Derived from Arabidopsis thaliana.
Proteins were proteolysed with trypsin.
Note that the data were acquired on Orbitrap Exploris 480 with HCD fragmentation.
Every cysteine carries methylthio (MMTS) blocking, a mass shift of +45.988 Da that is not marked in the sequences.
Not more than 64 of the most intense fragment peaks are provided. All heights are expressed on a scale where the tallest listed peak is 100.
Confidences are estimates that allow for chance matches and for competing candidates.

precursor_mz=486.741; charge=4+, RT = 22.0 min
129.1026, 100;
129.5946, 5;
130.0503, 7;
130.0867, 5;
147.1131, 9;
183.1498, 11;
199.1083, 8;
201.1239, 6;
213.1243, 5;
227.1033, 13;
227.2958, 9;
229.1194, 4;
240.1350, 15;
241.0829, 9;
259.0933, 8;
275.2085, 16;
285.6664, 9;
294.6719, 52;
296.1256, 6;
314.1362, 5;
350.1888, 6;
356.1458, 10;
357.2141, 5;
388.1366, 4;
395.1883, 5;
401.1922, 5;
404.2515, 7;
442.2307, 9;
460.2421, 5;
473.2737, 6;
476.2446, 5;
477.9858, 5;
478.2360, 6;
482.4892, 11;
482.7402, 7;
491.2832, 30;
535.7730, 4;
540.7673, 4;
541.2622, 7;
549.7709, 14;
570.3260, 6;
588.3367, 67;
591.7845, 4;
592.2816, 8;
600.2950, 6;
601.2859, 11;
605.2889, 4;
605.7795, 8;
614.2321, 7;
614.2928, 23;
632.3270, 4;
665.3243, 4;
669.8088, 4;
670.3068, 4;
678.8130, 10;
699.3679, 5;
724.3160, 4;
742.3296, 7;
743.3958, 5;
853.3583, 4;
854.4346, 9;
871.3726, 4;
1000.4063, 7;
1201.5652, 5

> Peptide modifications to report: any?
None to report.

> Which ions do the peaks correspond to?
y1-H2O+ 129.1026; y2-NH3++ 129.5946; y1-NH3+ 130.0867; y1+ 147.1131; internal-PE-CO 199.1083; internal-VE-CO 201.1239; internal-PE 227.1033; internal-VE 229.1194; internal-EE-H2O 241.0829; internal-EE 259.0933; y2+ 275.2085; y5-H2O++ 285.6664; y5++ 294.6719; internal-EPS-H2O 296.1256; internal-EPS 314.1362; y6-H2O++ 350.1888; internal-PEE 356.1458; b3+ 357.2141; internal-EEE 388.1366; y10+++ 401.1922; y3+ 404.2515; internal-PSEK 442.2307; y4-H2O+ 473.2737; b8-H2O++ 476.2446; p-NH3++++ 482.4892; p-NH3++++ isotope 482.7402; y4+ 491.2832; b9-H2O++ 540.7673; b9-NH3++ 541.2622; b9++ 549.7709; y5-H2O+ 570.3260; y5+ 588.3367; y10-H2O++ 592.2816; y10++ 601.2859; b10-H2O++ 605.2889; b10-NH3++ 605.7795; internal-PEEEE 614.2321; b10++ 614.2928; b11-H2O++ 669.8088; b11-NH3++ 670.3068; b11++ 678.8130; y6-H2O+ 699.3679; b6+ 743.3958; y10+ 1201.5652

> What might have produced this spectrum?
KVEEEKPEEEEPSEKK (confident, 99%)